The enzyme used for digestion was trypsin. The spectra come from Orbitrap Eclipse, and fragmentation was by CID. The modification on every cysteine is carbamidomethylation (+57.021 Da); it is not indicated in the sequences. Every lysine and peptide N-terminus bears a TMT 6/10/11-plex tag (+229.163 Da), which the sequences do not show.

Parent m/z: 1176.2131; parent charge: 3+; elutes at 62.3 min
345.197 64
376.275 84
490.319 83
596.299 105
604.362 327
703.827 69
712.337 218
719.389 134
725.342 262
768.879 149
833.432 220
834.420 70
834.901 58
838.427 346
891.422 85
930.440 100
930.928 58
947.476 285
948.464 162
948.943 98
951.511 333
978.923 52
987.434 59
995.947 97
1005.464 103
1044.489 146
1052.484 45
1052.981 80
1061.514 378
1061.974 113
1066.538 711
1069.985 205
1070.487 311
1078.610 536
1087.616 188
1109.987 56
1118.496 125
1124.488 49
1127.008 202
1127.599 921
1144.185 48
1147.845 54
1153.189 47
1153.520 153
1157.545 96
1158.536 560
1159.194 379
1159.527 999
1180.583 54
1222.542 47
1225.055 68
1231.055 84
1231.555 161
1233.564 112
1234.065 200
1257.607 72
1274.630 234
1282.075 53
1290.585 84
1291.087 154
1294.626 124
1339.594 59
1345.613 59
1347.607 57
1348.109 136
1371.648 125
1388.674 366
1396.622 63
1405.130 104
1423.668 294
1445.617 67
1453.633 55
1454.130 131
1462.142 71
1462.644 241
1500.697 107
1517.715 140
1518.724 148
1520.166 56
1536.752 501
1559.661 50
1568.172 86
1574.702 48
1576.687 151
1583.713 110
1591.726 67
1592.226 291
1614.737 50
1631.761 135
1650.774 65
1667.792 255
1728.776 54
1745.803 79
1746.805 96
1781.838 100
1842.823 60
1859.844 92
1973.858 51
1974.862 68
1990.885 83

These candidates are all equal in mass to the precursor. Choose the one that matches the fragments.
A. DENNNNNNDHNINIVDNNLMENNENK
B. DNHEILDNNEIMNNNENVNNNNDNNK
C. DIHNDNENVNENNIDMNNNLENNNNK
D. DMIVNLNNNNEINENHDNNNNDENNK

Select B (DNHEILDNNEIMNNNENVNNNNDNNK). Number of matched b and y ions: 4 for A, 40 for B, 8 for C and 6 for D.

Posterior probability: 99%
Fragment annotation: b1 (345.20) | y1 (376.28) | y2 (490.32) | b3 (596.30) | y3 (604.36) | b10-NH3++ (703.83) | b10++ (712.34) | y4 (719.39) | b4 (725.34) | b11++ (768.88) | y5 (833.43) | b5 (838.43) | b13++ (891.42) | y6 (947.48) | b6 (951.51) | y15-NH3++ (987.43) | y15++ (995.95) | b15++ (1005.46) | y7-NH3 (1044.49) | y16++ (1052.48) | y16++ M+1 (1052.98) | y7 (1061.51) | b7 (1066.54) | b16++ (1069.99) | b16++ M+1 (1070.49) | b17-NH3++ (1118.50) | b17++ (1127.01) | y8-H2O (1157.55) | y8-NH3 (1158.54) | b8 (1180.58) | y19-NH3++ (1222.54) | b19-NH3++ (1225.06) | y19++ (1231.06) | y19++ M+1 (1231.56) | b19++ (1233.56) | b19++ M+1 (1234.07) | y9-NH3 (1257.61) | y9 (1274.63) | b20-NH3++ (1282.08) | b20++ (1290.59) | b20++ M+1 (1291.09) | b9 (1294.63) | b21++ (1347.61) | b21++ M+1 (1348.11) | y10-NH3 (1371.65) | y10 (1388.67) | b10 (1423.67) | b23-NH3++ (1453.63) | b23-NH3++ M+1 (1454.13) | b23++ (1462.14) | b23++ M+1 (1462.64) | y11-NH3 (1500.70) | y11 (1517.72) | y11 M+1 (1518.72) | b11 (1536.75) | y25++ (1591.73) | y12-NH3 (1614.74) | y12 (1631.76) | b12-NH3 (1650.77) | b12 (1667.79) | y13-NH3 (1728.78) | y13 (1745.80) | y13 M+1 (1746.81) | b13 (1781.84) | y14-NH3 (1842.82) | y14 (1859.84) | y15-NH3 (1973.86) | y15-NH3 M+1 (1974.86) | y15 (1990.89)